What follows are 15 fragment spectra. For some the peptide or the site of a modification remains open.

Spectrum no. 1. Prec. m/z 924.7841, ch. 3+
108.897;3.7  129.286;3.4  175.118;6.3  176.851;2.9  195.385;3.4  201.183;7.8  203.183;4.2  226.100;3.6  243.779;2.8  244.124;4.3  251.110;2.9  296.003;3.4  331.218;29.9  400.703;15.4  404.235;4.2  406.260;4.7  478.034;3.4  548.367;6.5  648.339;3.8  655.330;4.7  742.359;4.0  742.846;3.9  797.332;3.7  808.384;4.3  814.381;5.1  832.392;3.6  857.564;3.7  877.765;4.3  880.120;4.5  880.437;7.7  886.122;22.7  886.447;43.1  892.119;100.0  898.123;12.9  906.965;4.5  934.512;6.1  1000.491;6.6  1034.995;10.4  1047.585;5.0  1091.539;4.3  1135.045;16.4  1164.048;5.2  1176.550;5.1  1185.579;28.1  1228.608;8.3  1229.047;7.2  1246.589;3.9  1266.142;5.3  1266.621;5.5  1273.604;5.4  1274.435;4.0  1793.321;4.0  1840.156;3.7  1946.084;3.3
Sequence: (itraq8)-TSLS(ph)STALSGPLNTEEGAPEDRR
Conf.: fair
Other candidates: (itraq8)-TSLSS(ph)TALSGPLNTEEGAPEDRR [speculative]; (itraq8)-TSLSST(ph)ALSGPLNTEEGAPEDRR [speculative]
From protein: Uncharacterized protein (PHATRDRAFT_43146, B7FQS7) | Protein's organism: Phaeodactylum tricornutum
Interpreted peaks for the leading candidate: 175.118 = y1, 331.218 = y2, 400.703 = y7^2, 406.260 = b1, 742.359 = y13^2, 814.381 = y15^2, 892.119 = precursor-H3PO4^3, 934.512 = b7-H3PO4, 1000.491 = y19^2, 1034.995 = y20-H3PO4^2, 1047.585 = b8-H3PO4, 1091.539 = y21-H3PO4^2, 1135.045 = y22-H3PO4^2

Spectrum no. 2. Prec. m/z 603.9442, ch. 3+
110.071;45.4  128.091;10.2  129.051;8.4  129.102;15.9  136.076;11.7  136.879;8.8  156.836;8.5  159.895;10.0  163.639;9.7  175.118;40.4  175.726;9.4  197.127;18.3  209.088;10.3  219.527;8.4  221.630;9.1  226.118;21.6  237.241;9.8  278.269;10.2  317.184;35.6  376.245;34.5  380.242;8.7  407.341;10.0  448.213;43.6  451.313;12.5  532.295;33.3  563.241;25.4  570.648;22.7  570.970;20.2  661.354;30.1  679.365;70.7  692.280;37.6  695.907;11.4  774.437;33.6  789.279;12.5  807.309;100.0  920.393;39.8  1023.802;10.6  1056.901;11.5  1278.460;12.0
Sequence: (itraq8)-ASS(ph)FLLDEDSGER
Conf.: fair
Other candidates: (itraq8)-AS(ph)SFLLDEDSGER [speculative]
From protein: DNA-directed RNA polymerase RBP11-like dimerisation domain-containing protein (PTTT1_LOCUS40537, A0A8J9XAG2) | Protein's organism: Phaeodactylum tricornutum
Interpreted peaks for the leading candidate: 175.118 = y1, 376.245 = b1, 448.213 = y4, 532.295 = b3-H3PO4, 563.241 = y5, 679.365 = b4-H3PO4, 692.280 = y6, 807.309 = y7, 920.393 = y8

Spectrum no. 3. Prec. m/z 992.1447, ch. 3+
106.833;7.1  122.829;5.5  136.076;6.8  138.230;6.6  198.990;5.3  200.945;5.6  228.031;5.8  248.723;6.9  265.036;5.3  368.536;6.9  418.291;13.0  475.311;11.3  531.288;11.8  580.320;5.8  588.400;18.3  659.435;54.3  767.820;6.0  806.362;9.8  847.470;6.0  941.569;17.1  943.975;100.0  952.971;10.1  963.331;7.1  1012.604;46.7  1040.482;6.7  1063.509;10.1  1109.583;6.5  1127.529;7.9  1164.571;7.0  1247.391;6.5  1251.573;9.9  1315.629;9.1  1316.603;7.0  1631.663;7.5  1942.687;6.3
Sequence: (itraq8)-LGLAPGQAPAS(ph)PSGASTSYAGM(ox)APTSAR
Conf.: tentative
Other candidates: (itraq8)-LGLAPGQAPASPSGAS(ph)TSYAGM(ox)APTSAR [speculative]; (itraq8)-LGLAPGQAPASPS(ph)GASTSYAGM(ox)APTSAR [speculative]; (itraq8)-LGLAPGQAPASPSGAST(ph)SYAGM(ox)APTSAR [speculative]
From protein: Uncharacterized protein (PHATRDRAFT_40158, B7GAM6) | Protein's organism: Phaeodactylum tricornutum
Interpreted peaks for the leading candidate: 136.076 = Imm-Y, 418.291 = b1, 475.311 = b2, 531.288 = y5, 588.400 = b3, 659.435 = b4, 941.569 = b7, 1012.604 = b8, 1040.482 = y10, 1063.509 = y11-CH4SO, 1127.529 = y11

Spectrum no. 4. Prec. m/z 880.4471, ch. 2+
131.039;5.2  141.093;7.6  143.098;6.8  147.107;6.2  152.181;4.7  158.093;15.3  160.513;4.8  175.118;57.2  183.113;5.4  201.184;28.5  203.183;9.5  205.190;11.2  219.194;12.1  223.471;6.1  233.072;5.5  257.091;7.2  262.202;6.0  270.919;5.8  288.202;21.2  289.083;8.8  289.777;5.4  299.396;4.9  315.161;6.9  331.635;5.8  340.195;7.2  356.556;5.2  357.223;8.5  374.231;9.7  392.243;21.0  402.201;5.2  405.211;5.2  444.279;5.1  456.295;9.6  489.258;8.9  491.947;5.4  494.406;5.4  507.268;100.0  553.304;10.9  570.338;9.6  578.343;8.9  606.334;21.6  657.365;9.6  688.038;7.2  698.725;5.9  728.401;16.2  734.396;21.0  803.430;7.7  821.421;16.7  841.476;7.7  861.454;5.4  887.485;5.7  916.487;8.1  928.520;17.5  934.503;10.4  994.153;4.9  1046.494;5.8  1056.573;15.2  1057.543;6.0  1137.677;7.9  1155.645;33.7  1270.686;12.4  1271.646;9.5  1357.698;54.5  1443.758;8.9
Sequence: (itraq8)-SDVQSLASNVS(ph)LR
Conf.: firm
Other candidates: none in contention
Modifications: an iTRAQ 8-plex tag on the N-terminus and phosphorylation on S11 | Bond coverage: 8 of 12 | From protein: Inward rectifier potassium channel C-terminal domain-containing protein (PTTT1_LOCUS3950, A0A8J9RZT0) | Protein's organism: Phaeodactylum tricornutum
Interpreted peaks: 158.093 = y1-NH3, 175.118 = y1, 288.202 = y2, 357.223 = y3-H3PO4, 392.243 = b1, 456.295 = y4-H3PO4, 489.258 = b2-H2O, 507.268 = b2, 570.338 = y5-H3PO4, 578.343 = a3, 606.334 = b3, 657.365 = y6-H3PO4, 728.401 = y7-H3PO4, 734.396 = b4, 821.421 = b5, 841.476 = y8-H3PO4, 916.487 = b6-H2O, 928.520 = y9-H3PO4, 934.503 = b6, 1056.573 = y10-H3PO4, 1155.645 = y11-H3PO4, 1270.686 = y12-H3PO4

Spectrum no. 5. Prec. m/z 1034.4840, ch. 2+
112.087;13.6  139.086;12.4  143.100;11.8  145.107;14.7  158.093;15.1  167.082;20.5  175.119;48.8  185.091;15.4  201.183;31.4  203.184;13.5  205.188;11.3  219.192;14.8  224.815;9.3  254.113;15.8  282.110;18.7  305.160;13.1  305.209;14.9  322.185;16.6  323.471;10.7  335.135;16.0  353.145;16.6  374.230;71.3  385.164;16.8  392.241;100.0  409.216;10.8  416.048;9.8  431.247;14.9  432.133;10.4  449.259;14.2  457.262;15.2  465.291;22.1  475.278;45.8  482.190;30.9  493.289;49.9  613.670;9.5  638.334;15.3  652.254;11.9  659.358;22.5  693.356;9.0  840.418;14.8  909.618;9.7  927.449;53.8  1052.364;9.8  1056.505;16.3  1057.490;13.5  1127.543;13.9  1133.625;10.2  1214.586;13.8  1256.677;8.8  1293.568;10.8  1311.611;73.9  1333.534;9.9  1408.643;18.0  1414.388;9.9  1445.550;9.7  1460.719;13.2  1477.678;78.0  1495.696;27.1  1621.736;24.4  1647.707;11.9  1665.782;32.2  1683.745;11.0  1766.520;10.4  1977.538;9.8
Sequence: (itraq8)-STPS(ph)PSAESTTSAASFR
Conf.: good
Other candidates: none in contention
Modifications: an iTRAQ 8-plex tag on the N-terminus and phosphorylation on S4 | Bond coverage: 12 of 16 | From protein: Uncharacterized protein (PHATRDRAFT_39734, B7G9H1) | Protein's organism: Phaeodactylum tricornutum
Interpreted peaks: 112.087 = Imm-R-NH3, 158.093 = y1-NH3, 167.082 = PS-H2O internal, 175.119 = y1, 185.091 = PS internal, 305.160 = y2-NH3, 305.209 = intact tag, 322.185 = y2, 392.241 = b1, 409.216 = y3, 465.291 = a2, 475.278 = b2-H2O, 493.289 = b2, 638.334 = y6, 659.358 = b4-H3PO4, 840.418 = y8, 927.449 = y9, 1056.505 = y10, 1127.543 = y11, 1214.586 = y12, 1311.611 = y13, 1477.678 = y15-H3PO4

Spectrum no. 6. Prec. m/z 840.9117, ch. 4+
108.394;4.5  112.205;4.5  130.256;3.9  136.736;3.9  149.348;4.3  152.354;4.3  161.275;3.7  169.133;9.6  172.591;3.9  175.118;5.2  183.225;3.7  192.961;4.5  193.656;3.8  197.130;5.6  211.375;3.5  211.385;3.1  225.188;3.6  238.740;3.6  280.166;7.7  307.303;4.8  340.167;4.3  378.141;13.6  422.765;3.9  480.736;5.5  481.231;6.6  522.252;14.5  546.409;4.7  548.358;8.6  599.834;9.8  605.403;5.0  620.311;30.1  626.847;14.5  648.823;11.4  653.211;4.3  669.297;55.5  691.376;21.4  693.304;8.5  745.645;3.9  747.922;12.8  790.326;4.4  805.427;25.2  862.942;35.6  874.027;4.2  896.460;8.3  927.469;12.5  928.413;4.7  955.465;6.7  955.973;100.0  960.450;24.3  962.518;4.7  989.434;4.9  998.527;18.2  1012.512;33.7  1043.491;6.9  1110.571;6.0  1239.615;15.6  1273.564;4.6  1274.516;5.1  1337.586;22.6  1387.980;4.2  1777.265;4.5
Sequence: (itraq8)-K(itraq8)AGSNADELDDEGIPVT(ph)PAVM(ox)GNAER
Conf.: good
Other candidates: none in contention
Modifications: an iTRAQ 8-plex tag on the N-terminus, an iTRAQ 8-plex tag on K1, phosphorylation on T17 and oxidation on M21 | Bond coverage: 12 of 25 | From protein: amidophosphoribosyltransferase (PHATRDRAFT_50631, B7GER7) | Protein's organism: Phaeodactylum tricornutum
Interpreted peaks: 175.118 = y1, 378.141 = PVT(ph) internal, 480.736 = y9^2, 522.252 = y10-H3PO4^2, 620.311 = y12-H3PO4^2, 626.847 = b7^2, 669.297 = y12^2, 691.376 = b8^2, 693.304 = y6, 747.922 = b9^2, 805.427 = b10^2, 862.942 = b11^2, 927.469 = b12^2, 955.973 = b13^2, 960.450 = y9, 1012.512 = b14^2, 1043.491 = y10-H3PO4, 1110.571 = b16^2, 1239.615 = y12-H3PO4, 1337.586 = y12

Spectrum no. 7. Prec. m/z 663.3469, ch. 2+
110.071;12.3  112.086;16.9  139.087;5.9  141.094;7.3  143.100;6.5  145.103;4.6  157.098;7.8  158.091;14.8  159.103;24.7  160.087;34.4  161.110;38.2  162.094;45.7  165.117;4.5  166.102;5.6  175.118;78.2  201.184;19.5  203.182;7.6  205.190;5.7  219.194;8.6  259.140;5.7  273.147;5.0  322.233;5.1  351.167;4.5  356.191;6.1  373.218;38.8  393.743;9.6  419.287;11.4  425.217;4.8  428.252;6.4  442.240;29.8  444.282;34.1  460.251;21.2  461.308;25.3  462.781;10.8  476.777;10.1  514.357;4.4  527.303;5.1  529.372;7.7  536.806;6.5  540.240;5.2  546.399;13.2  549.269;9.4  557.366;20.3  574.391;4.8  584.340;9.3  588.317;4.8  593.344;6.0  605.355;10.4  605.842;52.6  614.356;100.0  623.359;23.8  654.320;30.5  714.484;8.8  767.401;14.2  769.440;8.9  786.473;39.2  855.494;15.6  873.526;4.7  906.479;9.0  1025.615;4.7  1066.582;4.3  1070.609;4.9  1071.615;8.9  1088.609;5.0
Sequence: (itraq8)-RIPDS(ph)PTR
Conf.: firm
Other candidates: none in contention
Modifications: an iTRAQ 8-plex tag on the N-terminus and phosphorylation on S5 | Bond coverage: 5 of 7 | From protein: Uncharacterized protein (PHATR_46635, B5Y3A5) | Protein's organism: Phaeodactylum tricornutum
Interpreted peaks: 112.086 = Imm-R-NH3, 158.091 = y1-NH3, 175.118 = y1, 259.140 = y2-NH3, 356.191 = y3-NH3, 373.218 = y3, 393.743 = b4^2, 428.252 = b5-H3PO4^2, 442.240 = y4-H3PO4, 461.308 = b1, 476.777 = b6-H3PO4^2, 527.303 = b7-H3PO4^2, 546.399 = a2, 557.366 = b2-NH3, 574.391 = b2, 614.356 = precursor-H3PO4^2, 654.320 = y6-H3PO4, 767.401 = y7-H3PO4, 769.440 = b4-NH3, 786.473 = b4, 855.494 = b5-H3PO4

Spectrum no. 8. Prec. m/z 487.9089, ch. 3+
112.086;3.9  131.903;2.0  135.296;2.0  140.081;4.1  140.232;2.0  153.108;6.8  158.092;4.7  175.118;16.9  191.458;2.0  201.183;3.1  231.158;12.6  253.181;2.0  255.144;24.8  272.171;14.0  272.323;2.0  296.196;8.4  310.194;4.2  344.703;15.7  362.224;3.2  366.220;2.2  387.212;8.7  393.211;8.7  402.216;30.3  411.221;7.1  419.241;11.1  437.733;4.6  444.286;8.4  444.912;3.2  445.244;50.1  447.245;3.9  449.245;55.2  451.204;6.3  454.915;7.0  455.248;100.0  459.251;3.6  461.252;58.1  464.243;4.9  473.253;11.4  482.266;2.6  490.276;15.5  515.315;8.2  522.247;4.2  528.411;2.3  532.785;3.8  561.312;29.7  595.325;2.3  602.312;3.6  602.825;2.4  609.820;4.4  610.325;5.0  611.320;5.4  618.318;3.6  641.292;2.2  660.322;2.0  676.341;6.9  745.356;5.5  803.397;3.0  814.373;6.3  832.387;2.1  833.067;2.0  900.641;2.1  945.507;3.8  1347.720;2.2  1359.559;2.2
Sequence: (itraq8)-RASS(ph)DAAFPR
Conf.: firm
Other candidates: none in contention
Modifications: an iTRAQ 8-plex tag on the N-terminus and phosphorylation on S4 | Bond coverage: 8 of 9 | From protein: Transmembrane protein (PHATRDRAFT_49497, B7GAT4) | Protein's organism: Phaeodactylum tricornutum
Interpreted peaks: 112.086 = Imm-R-NH3, 158.092 = y1-NH3, 175.118 = y1, 231.158 = b1^2, 255.144 = y2-NH3, 272.171 = y2, 310.194 = b3^2, 344.703 = b4-H3PO4^2, 402.216 = y3-NH3, 419.241 = y3, 437.733 = b6-H3PO4^2, 451.204 = b5^2, 455.248 = precursor-H3PO4^3, 473.253 = y4-NH3, 490.276 = y4, 515.315 = b2-NH3, 522.247 = b7^2, 561.312 = y5, 595.325 = b9-H3PO4^2, 676.341 = y6, 745.356 = y7-H3PO4, 832.387 = y8-H3PO4, 945.507 = b7-H3PO4

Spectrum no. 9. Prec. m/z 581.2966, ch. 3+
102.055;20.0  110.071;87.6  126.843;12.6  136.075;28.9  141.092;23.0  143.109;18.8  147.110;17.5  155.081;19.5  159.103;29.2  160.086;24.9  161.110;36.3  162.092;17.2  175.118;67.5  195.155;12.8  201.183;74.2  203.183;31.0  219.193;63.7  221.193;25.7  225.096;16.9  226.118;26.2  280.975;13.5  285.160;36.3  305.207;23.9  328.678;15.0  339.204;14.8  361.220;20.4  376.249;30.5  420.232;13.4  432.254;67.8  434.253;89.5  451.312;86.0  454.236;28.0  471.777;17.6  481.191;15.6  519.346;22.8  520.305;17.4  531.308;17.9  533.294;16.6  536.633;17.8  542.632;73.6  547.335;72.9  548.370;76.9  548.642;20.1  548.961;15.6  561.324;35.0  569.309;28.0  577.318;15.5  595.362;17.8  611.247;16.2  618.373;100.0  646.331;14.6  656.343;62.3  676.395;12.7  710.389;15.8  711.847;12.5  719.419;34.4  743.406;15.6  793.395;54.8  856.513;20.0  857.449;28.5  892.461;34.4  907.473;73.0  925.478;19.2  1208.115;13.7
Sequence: (itraq8)-ELATSS(ph)ISHASVR
Conf.: tentative
Other candidates: (itraq8)-ELATS(ph)SISHASVR [tentative]
From protein: Uncharacterized protein (PHATRDRAFT_25067, B7FR38) | Protein's organism: Phaeodactylum tricornutum
Interpreted peaks for the leading candidate: 102.055 = Imm-E, 110.071 = Imm-H, 175.118 = y1, 285.160 = y5^2, 328.678 = y6^2, 361.220 = y3, 432.254 = y4, 434.253 = b1, 519.346 = a2, 547.335 = b2, 569.309 = y5, 618.373 = b3, 656.343 = y6, 719.419 = b4, 925.478 = y9-H3PO4

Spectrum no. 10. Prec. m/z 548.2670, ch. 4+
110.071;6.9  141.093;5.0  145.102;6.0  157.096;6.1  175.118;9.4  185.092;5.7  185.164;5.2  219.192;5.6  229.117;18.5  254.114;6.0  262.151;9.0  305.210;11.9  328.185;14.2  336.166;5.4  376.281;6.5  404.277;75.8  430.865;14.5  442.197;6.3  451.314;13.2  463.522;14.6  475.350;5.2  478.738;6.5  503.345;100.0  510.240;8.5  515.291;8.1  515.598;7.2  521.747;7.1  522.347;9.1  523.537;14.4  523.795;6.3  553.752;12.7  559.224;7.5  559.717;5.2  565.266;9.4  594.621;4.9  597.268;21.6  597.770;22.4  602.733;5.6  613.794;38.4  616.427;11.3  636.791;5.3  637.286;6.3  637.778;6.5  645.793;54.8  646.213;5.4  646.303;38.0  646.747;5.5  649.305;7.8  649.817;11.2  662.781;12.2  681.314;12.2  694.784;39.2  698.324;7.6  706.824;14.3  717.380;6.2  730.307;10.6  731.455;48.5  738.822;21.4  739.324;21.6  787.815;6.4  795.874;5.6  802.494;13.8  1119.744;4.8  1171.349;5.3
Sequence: (itraq8)-VVIDAPSSPSNSM(ox)RS(ph)SR
Conf.: tentative
Other candidates: (itraq8)-VVIDAPSSPSNS(ph)M(ox)RSSR [speculative]; (itraq8)-VVIDAPSSPS(ph)NSM(ox)RSSR [speculative]; (itraq8)-VVIDAPSSPSNSM(ox)RSS(ph)R [speculative]
From protein: Myosin B (C6JVY4) | Protein's organism: Phaeodactylum tricornutum
Interpreted peaks for the leading candidate: 157.096 = PS-CO internal, 175.118 = y1, 185.092 = PS internal, 229.117 = ID internal, 262.151 = y2, 305.210 = intact tag, 328.185 = VID internal, 376.281 = a1, 404.277 = b1, 463.522 = y12^3, 475.350 = a2, 503.345 = b2, 510.240 = y9-H3PO4^2, 553.752 = y10-H3PO4^2, 559.224 = y9^2, 597.268 = y11-H3PO4^2, 597.770 = y11-H3PO4^2 iso1, 602.733 = y10^2, 616.427 = b3, 645.793 = y12-H3PO4^2, 662.781 = y12-CH4SO^2, 681.314 = y13-H3PO4^2, 694.784 = y12^2, 730.307 = y13^2, 731.455 = b4, 738.822 = y14-H3PO4^2, 739.324 = y14-H3PO4^2 iso1, 787.815 = y14^2, 802.494 = b5

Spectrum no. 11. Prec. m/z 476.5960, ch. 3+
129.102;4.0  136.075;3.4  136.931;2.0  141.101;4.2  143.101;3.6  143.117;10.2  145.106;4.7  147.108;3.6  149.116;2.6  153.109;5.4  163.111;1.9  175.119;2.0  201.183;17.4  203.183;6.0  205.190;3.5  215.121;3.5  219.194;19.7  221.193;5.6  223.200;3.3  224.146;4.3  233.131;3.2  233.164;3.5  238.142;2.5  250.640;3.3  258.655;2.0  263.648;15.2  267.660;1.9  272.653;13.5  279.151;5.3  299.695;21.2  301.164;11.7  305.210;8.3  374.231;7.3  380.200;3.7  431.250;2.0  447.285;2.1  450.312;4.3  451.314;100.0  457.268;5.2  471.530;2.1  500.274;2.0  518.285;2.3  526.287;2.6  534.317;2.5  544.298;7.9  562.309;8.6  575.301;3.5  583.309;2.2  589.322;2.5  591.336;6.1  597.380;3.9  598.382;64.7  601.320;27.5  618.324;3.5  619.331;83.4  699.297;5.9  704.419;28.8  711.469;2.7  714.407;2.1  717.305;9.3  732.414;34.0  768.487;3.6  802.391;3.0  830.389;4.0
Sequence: (itraq8)-S(ph)TSGLFK(itraq8)
Conf.: good
Other candidates: (itraq8)-ST(ph)SGLFK(itraq8) [speculative]
Modifications: an iTRAQ 8-plex tag on the N-terminus, phosphorylation on S1 and an iTRAQ 8-plex tag on K7 | Bond coverage: 4 of 6 | From protein: WW domain-containing protein (PHATRDRAFT_47710, B7G4M2) | Protein's organism: Phaeodactylum tricornutum
Interpreted peaks for the leading candidate: 299.695 = y2^2, 305.210 = intact tag, 451.314 = y1, 562.309 = b3-H3PO4, 598.382 = y2, 619.331 = b4-H3PO4, 699.297 = b4-H2O, 711.469 = y3, 717.305 = b4, 732.414 = b5-H3PO4, 768.487 = y4, 802.391 = a5, 830.389 = b5

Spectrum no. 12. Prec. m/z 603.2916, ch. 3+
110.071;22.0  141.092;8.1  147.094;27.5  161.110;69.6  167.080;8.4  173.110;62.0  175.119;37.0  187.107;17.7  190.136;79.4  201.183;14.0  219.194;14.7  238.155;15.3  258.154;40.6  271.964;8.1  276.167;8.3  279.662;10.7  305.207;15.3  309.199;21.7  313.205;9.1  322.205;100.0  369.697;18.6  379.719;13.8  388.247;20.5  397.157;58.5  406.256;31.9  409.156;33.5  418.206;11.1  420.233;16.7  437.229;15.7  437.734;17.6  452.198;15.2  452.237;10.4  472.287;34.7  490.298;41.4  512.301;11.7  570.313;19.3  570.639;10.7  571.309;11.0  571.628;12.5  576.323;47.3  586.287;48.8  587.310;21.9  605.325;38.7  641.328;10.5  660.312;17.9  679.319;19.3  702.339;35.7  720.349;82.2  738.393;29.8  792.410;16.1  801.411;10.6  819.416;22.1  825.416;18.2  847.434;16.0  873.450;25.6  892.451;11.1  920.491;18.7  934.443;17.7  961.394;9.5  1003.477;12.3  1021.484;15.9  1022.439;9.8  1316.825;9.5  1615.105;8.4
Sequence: (itraq8)-TTS(ph)LSDVDDTLTR
Conf.: tentative
Other candidates: (itraq8)-TT(ph)SLSDVDDTLTR [tentative]; (itraq8)-TTSLS(ph)DVDDTLTR [speculative]
From protein: C2 domain-containing protein (PHATRDRAFT_49408, B7GAH7) | Protein's organism: Phaeodactylum tricornutum
Interpreted peaks for the leading candidate: 175.119 = y1, 258.154 = y2-H2O, 276.167 = y2, 406.256 = b1, 472.287 = y4-H2O, 490.298 = y4, 570.639 = precursor-H3PO4^3, 576.323 = b3-H3PO4, 587.310 = y5-H2O, 605.325 = y5, 702.339 = y6-H2O, 720.349 = y6, 801.411 = y7-H2O, 819.416 = y7, 934.443 = y8, 1003.477 = y9-H2O, 1021.484 = y9

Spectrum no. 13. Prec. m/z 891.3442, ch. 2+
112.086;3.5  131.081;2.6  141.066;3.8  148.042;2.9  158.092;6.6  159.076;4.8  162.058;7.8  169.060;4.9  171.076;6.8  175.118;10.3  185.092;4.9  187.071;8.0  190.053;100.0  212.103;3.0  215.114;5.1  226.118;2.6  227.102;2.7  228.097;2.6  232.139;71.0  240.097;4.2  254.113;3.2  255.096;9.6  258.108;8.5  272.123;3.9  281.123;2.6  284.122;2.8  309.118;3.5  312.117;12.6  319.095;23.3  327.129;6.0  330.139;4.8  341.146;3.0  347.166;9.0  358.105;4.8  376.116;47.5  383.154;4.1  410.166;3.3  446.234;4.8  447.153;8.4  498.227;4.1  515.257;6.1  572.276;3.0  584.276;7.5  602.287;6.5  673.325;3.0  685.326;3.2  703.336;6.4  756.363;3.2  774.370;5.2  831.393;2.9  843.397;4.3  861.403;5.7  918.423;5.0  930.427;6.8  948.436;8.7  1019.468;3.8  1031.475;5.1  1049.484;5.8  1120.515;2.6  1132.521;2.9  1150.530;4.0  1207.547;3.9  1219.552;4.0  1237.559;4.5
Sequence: (ac)-M(ox)EGASTTSSATSS(ph)VDGR
Conf.: fair
Other candidates: (ac)-M(ox)EGASTTSSATS(ph)SVDGR [speculative]
From protein: NOT2/NOT3/NOT5 C-terminal domain-containing protein (PHATRDRAFT_43176, B7FQW3) | Protein's organism: Phaeodactylum tricornutum
Interpreted peaks for the leading candidate: 112.086 = Imm-R-NH3, 131.081 = AS-CO internal, 141.066 = AS-H2O internal, 158.092 = y1-NH3, 159.076 = AS internal, 162.058 = a1, 169.060 = EG-H2O internal, 175.118 = y1, 187.071 = EG internal, 190.053 = b1, 215.114 = y2-NH3, 232.139 = y2, 240.097 = EGA-H2O internal, 255.096 = b2-CH4SO, 258.108 = EGA internal, 272.123 = VDG internal, 312.117 = b3-CH4SO, 319.095 = b2, 330.139 = y3-NH3, 347.166 = y3, 358.105 = b3-H2O, 376.116 = b3, 383.154 = b4-CH4SO, 446.234 = y4, 447.153 = b4, 515.257 = y5-H3PO4, 602.287 = y6-H3PO4, 703.336 = y7-H3PO4, 774.370 = y8-H3PO4, 861.403 = y9-H3PO4, 948.436 = y10-H3PO4, 1049.484 = y11-H3PO4, 1150.530 = y12-H3PO4, 1237.559 = y13-H3PO4

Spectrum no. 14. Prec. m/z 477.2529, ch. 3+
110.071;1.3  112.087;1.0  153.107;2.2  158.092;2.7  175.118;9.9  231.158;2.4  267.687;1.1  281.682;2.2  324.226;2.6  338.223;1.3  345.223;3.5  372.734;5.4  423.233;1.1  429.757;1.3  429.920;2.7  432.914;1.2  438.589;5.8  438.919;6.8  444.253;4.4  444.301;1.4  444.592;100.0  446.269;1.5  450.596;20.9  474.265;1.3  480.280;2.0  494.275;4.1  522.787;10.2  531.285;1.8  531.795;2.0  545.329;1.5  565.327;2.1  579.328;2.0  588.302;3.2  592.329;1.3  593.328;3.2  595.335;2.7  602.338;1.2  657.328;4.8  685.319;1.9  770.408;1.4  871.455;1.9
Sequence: (itraq8)-RTLS(ph)GGEGLR
Conf.: firm
Other candidates: none in contention
Modifications: an iTRAQ 8-plex tag on the N-terminus and phosphorylation on S4 | Bond coverage: 8 of 9 | From protein: non-specific serine/threonine protein kinase (PHATRDRAFT_46154, B7G086) | Protein's organism: Phaeodactylum tricornutum
Interpreted peaks: 112.087 = Imm-R-NH3, 158.092 = y1-NH3, 175.118 = y1, 231.158 = b1^2, 281.682 = b2^2, 338.223 = b3^2, 345.223 = y3, 372.734 = b4-H3PO4^2, 429.757 = b6-H3PO4^2, 444.592 = precursor-H3PO4^3, 474.265 = y4, 494.275 = b7-H3PO4^2, 522.787 = b8-H3PO4^2, 531.285 = y5, 545.329 = b2-NH3, 579.328 = b9-H3PO4^2, 588.302 = y6, 657.328 = y7-H3PO4, 770.408 = y8-H3PO4, 871.455 = y9-H3PO4

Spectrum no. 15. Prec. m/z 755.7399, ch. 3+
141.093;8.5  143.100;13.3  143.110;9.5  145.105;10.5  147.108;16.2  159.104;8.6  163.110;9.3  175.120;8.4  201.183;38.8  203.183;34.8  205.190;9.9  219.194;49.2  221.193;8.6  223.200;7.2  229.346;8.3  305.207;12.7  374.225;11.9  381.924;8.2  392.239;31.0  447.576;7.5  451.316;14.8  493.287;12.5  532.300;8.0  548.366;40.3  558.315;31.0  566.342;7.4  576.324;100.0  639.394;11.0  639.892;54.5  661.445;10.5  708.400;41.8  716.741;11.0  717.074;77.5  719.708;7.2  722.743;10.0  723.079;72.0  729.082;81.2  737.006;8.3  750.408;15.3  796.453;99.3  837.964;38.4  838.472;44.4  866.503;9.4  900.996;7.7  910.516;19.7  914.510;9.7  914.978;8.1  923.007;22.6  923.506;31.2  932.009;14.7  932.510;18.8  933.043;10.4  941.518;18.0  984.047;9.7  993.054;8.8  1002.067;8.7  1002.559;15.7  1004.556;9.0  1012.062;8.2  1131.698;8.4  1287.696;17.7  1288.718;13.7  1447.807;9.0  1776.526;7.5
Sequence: (itraq8)-STT(ph)PTDFSVQRLPK(itraq8)
Conf.: firm
Other candidates: none in contention
Modifications: an iTRAQ 8-plex tag on the N-terminus, phosphorylation on T3 and an iTRAQ 8-plex tag on K14 | Bond coverage: 8 of 13 | From protein: AP2/ERF domain-containing protein (PTTT1_LOCUS32174, A0A8J9T730) | Protein's organism: Phaeodactylum tricornutum
Interpreted peaks: 305.207 = intact tag, 392.239 = b1, 451.316 = y1, 493.287 = b2, 548.366 = y2, 576.324 = b3-H3PO4, 639.892 = y8^2, 661.445 = y3, 723.079 = precursor-H3PO4^3, 796.453 = y11^2, 837.964 = y12-H3PO4^2, 838.472 = y12-H3PO4^2 iso1, 1131.698 = y7

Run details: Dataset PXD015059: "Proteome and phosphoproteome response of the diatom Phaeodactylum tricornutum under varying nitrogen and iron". The sample under study is from Phaeodactylum tricornutum. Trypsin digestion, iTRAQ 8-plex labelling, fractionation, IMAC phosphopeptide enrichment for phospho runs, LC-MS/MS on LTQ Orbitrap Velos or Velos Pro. The digesting enzyme was trypsin. Run on LTQ Orbitrap Velos.